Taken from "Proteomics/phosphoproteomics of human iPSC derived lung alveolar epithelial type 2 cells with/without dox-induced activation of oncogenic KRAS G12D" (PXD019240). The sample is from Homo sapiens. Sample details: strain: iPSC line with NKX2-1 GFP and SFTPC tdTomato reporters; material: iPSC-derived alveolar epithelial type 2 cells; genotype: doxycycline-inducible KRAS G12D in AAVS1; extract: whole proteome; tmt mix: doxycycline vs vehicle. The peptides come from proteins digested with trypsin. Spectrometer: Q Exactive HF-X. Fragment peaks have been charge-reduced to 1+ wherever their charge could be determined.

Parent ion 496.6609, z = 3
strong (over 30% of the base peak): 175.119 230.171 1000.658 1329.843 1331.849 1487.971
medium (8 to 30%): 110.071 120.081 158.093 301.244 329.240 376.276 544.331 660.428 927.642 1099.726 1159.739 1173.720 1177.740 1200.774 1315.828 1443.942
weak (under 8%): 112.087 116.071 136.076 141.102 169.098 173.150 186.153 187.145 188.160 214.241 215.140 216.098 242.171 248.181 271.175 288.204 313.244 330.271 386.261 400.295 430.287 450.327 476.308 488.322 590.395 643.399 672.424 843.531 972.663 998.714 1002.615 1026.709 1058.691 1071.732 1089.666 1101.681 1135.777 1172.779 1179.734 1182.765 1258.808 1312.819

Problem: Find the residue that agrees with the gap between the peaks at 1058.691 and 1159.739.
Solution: Taking the difference yields 101.048, in agreement with threonine (T), residue mass 101.048.

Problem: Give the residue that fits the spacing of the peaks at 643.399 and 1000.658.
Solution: The spacing comes out at 357.259. That corresponds to lysine (K) with a TMT 6/10/11-plex tag, residue mass 357.258.

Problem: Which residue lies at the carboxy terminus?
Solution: R, that is, arginine.

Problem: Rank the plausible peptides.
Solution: [TMT6plex]-VTNVK[TMT6plex]VTLR
Confidence: confident

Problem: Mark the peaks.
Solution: 112.087 (R-NH3 immonium); 158.093 (y1-NH3); 175.119 (y1); 230.171 (cleaved tag); 271.175 (y2-NH3); 288.204 (y2); 301.244 (a1); 329.240 (b1); 430.287 (b2); 488.322 (y4); 544.331 (b3); 643.399 (b4); 672.424 (internal TNVK[TMT6plex]); 972.663 (a5); 1000.658 (b5); 1058.691 (y7); 1071.732 (a6); 1099.726 (b6); 1159.739 (y8); 1172.779 (a7); 1182.765 (b7-H2O); 1200.774 (b7); 1487.971 (precursor)

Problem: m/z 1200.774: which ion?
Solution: It is b7 at m/z 1200.774: the first 7 residues (VTNVKVT), charge 1+.

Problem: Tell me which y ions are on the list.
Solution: y1, y2, y4, y7 and y8.

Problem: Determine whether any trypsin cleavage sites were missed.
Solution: Cleavage did not occur after K5; the total is 1.

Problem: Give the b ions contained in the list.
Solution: b1, b2, b3, b4, b5, b6 and b7.